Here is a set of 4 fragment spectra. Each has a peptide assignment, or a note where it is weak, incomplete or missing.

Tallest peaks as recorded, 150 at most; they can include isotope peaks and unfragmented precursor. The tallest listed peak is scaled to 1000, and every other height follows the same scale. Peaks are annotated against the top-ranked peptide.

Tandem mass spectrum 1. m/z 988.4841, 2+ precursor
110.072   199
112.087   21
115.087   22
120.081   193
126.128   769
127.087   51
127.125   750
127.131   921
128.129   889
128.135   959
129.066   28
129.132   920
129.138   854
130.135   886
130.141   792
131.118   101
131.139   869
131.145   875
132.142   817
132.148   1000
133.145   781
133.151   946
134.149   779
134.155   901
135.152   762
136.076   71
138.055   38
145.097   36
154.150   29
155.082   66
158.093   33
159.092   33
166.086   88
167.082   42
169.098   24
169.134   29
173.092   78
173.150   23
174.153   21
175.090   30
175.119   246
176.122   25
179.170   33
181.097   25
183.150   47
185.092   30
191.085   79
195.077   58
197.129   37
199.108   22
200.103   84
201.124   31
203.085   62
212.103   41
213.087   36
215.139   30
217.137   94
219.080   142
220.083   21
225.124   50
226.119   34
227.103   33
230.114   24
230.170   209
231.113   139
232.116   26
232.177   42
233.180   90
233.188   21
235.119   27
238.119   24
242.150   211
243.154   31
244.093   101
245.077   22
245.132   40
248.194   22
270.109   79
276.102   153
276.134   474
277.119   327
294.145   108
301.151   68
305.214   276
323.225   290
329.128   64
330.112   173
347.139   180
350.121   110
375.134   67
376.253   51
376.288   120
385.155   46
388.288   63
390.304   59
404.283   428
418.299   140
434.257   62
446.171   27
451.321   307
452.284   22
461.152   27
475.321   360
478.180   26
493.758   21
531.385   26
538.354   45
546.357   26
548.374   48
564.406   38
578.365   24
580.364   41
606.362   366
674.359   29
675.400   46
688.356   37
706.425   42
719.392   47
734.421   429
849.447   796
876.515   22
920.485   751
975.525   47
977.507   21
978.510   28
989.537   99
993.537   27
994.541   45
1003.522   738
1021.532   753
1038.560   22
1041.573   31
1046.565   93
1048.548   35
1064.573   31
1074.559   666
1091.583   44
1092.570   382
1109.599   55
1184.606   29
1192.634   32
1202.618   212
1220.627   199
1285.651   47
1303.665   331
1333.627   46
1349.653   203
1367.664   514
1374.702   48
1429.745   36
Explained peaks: 166.09 y1 +F, 294.15 y2 +Q, 404.28 b1 +(+304.21)-V, 475.32 b2 +A, 606.36 b3 +M, 734.42 b4 +Q, 849.45 b5 +D, 920.49 b6 +A, 1021.53 b7 +T, 1092.57 b8 +A, 1220.63 b9 +Q, 1367.66 b10 +M(+15.99), 276.13 y2-H2O, 277.12 y2-NH3, 1003.52 b7-H2O, 1074.56 b8-H2O, 1202.62 b9-H2O, 1303.67 b10-CH4SO, 1349.65 b10-H2O, 1374.70 b11-CH4SO, 376.29 a1, 578.37 a3, 706.43 a4, 993.54 a7, 1064.57 a8, 1192.63 a9, 145.10 internal-AT-CO, 155.08 internal-AT-H2O, 173.09 internal-AT, 175.09 internal-AM-CO, 191.09 internal-M(+15.99)A-CO, 200.10 internal-AQ, 203.09 internal-AM, 217.14 internal-ML-CO, 219.08 internal-M(+15.99)A, 242.15 internal-LQ, 244.09 internal-QD, 245.13 internal-ML, 276.10 internal-QM(+15.99), 301.15 internal-TAQ, 347.14 internal-AQM(+15.99), 350.12 internal-M(+15.99)AM, 375.13 internal-MQD, 446.17 internal-AMQD, 478.18 internal-QM(+15.99)AM, 120.08 F immonium, 305.21 cleaved tag, 126.13 tag reporter, 127.13 tag reporter, 127.13 tag reporter, 128.13 tag reporter, 128.14 tag reporter, 129.13 tag reporter, 129.14 tag reporter, 130.14 tag reporter, 130.14 tag reporter, 131.14 tag reporter, 131.15 tag reporter, 132.14 tag reporter, 132.15 tag reporter, 133.15 tag reporter, 133.15 tag reporter, 134.15 tag reporter, 134.16 tag reporter, 135.15 tag reporter, 220.08 internal-M(+15.99)A 13C, 243.15 internal-LQ 13C
Best candidate: (+304.21)-VAMQDATAQM(+15.99)AMLQF - 98%

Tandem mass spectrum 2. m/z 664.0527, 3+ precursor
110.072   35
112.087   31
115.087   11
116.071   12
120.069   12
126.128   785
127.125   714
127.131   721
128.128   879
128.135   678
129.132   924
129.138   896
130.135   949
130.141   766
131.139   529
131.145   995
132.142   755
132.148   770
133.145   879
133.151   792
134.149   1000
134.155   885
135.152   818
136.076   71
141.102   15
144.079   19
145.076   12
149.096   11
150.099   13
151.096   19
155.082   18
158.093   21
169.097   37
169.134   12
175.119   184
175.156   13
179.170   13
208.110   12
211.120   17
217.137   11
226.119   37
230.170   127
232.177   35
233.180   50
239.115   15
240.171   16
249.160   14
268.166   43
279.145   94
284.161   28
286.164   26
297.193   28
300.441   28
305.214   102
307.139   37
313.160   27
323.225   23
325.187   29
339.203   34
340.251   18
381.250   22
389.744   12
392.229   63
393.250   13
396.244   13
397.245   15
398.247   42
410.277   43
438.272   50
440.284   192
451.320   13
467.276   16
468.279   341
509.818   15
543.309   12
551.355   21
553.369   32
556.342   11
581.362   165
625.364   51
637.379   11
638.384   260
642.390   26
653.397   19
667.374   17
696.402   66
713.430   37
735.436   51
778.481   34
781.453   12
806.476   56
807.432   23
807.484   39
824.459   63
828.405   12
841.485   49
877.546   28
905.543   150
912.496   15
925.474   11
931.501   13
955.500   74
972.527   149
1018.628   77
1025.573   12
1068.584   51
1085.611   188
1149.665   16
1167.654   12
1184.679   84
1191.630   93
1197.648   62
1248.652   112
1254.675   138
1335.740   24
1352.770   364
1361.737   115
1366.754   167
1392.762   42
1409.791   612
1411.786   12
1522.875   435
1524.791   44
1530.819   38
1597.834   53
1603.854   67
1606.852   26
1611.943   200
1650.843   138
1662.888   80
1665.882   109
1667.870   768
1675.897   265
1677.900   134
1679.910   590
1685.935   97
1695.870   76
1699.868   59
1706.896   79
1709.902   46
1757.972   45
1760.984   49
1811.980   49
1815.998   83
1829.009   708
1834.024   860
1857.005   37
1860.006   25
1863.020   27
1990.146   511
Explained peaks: no assignments
Best candidate: unknown

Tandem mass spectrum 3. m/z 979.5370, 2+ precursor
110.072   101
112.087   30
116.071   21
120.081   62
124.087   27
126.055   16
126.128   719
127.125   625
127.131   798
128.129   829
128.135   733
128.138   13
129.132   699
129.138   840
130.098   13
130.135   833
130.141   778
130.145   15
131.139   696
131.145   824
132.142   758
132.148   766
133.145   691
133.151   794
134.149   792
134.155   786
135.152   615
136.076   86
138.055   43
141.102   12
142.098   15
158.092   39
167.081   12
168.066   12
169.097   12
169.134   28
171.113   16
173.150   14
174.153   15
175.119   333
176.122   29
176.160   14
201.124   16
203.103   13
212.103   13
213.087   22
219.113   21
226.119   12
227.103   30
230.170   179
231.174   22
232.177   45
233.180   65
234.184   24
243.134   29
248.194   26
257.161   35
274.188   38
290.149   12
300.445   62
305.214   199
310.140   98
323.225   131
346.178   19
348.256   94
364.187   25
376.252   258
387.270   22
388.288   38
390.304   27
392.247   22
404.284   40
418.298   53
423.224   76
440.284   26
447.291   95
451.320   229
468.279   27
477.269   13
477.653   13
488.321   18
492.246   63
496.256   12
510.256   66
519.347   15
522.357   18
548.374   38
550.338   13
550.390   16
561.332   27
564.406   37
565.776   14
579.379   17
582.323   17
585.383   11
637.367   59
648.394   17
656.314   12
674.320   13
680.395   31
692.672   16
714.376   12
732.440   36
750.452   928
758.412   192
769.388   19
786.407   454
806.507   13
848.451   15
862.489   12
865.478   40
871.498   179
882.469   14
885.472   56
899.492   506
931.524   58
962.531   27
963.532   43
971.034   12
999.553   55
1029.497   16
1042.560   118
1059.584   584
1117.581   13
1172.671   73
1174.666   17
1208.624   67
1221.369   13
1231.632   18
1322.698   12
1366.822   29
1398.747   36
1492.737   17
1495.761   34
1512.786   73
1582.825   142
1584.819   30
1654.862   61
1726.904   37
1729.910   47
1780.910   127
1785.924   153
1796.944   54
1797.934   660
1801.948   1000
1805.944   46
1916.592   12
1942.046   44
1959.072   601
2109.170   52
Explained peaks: 175.12 y1 +R, 274.19 y2 +V, 387.27 y3 +I, 550.34 y4 +Y, 637.37 y5 +S, 750.45 y6 +L, 865.48 y7 +D, 962.53 y8 +P, 1059.58 y9 +P, 1172.67 y10 +L, 1582.83 y15, 376.25 b1 +(+304.21)-A, 447.29 b2 +A, 561.33 b3 +N, 786.41 b6 +N(-17.03)GA, 899.49 b7 +L, 1208.62 b10 +PPD, 158.09 y1-NH3, 257.16 y2-NH3, 732.44 y6-H2O, 848.45 y7-NH3, 1042.56 y9-NH3, 769.39 b6-NH3, 882.47 b7-NH3, 348.26 a1, 758.41 a6, 871.50 a7, 201.12 internal-LS, 213.09 internal-PD, 310.14 internal-PPD, 346.18 internal-LSY-H2O, 364.19 internal-LSY, 423.22 internal-LPPD, 477.27 internal-LSYI, 510.26 internal-PPDLS, 112.09 R-NH3 immonium, 136.08 Y immonium, 305.21 cleaved tag, 126.13 tag reporter, 127.13 tag reporter, 127.13 tag reporter, 128.13 tag reporter, 128.14 tag reporter, 128.14 tag reporter, 129.13 tag reporter, 129.14 tag reporter, 130.14 tag reporter, 130.14 tag reporter, 130.15 tag reporter, 131.14 tag reporter, 131.15 tag reporter, 132.14 tag reporter, 132.15 tag reporter, 133.15 tag reporter, 133.15 tag reporter, 134.15 tag reporter, 134.16 tag reporter, 135.15 tag reporter, 176.12 y1 13C
Best candidate: (+304.21)-AANN(-17.03)GALPPDLSYIVR - 70% / something unlisted - 30%

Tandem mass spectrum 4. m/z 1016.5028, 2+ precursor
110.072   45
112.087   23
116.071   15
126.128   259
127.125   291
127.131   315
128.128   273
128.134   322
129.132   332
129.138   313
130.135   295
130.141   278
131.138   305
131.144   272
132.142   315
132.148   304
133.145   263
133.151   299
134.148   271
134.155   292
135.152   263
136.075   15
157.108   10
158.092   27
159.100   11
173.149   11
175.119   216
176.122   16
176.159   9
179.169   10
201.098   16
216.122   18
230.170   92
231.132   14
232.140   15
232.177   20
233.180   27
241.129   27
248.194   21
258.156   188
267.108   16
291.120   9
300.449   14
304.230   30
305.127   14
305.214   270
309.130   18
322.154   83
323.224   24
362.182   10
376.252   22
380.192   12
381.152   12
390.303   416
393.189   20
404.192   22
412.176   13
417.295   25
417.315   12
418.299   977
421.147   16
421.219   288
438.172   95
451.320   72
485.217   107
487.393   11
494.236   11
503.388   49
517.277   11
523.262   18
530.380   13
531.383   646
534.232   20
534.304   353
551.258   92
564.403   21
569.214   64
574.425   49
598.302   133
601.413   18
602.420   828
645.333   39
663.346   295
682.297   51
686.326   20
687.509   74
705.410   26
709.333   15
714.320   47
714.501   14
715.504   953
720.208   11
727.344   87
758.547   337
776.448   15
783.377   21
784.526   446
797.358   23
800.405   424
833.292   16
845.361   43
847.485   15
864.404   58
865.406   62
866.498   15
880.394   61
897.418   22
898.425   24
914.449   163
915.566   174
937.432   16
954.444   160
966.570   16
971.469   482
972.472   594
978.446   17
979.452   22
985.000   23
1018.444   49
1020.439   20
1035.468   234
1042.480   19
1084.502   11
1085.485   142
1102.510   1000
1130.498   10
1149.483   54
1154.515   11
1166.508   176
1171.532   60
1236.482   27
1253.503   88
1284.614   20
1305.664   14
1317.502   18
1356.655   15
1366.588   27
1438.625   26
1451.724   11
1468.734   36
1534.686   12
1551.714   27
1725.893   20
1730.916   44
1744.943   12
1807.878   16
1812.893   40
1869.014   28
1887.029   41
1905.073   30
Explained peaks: 175.12 y1 +R, 322.15 y2 +M[+15.9949], 485.22 y3 +Y, 598.30 y4 +L, 727.34 y5 +E, 864.40 y6 +H, 978.45 y7 +N, 1035.47 y8 +G, 1166.51 y9 +M, 1317.50 y10 +C[+47.9847], 418.30 b1 +[+304.2071]-I, 531.38 b2 +L, 602.42 b3 +A, 715.50 b4 +L, 866.50 b5 +C[+47.9847], 1305.66 b9, 157.11 y1-H2O, 158.09 y1-NH3, 258.16 y2-CH4SO, 305.13 y2-NH3, 421.22 y3-CH4SO, 534.30 y4-CH4SO, 663.35 y5-CH4SO, 709.33 y5-H2O, 800.41 y6-CH4SO, 914.45 y7-CH4SO, 971.47 y8-CH4SO, 1018.44 y8-NH3, 1102.51 y9-CH4SO, 1149.48 y9-NH3, 1253.50 y10-CH4SO, 1366.59 y11-CH4SO, 390.30 a1, 503.39 a2, 574.43 a3, 687.51 a4, 267.11 internal-HE, 309.13 internal-GNH, 362.18 internal-HEL-H2O, 380.19 internal-HEL, 381.15 internal-NHE, 438.17 internal-GNHE, 494.24 internal-NHEL, 110.07 H immonium, 112.09 R-NH3 immonium, 136.08 Y immonium, 305.21 cleaved tag, 126.13 tag reporter, 127.13 tag reporter, 127.13 tag reporter, 128.13 tag reporter, 128.13 tag reporter, 129.13 tag reporter, 129.14 tag reporter, 130.14 tag reporter, 130.14 tag reporter, 131.14 tag reporter, 131.14 tag reporter, 132.14 tag reporter, 132.15 tag reporter, 133.15 tag reporter, 133.15 tag reporter, 134.15 tag reporter, 134.16 tag reporter, 135.15 tag reporter, 176.12 y1 13C, 865.41 y6 13C
Best candidate: [+304.2071]-ILALC[+47.9847]MGNHELYM[+15.9949]R - 40% / something unlisted - 60%

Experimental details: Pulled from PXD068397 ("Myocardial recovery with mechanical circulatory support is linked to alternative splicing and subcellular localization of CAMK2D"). The sample derives from Homo sapiens. Proteins were subjected to digestion with trypsin. What were the spectra measured on? Q Exactive HF-X. Peaks come from MaxQuant's processed lists, in which most multiply charged fragments are given as 1+.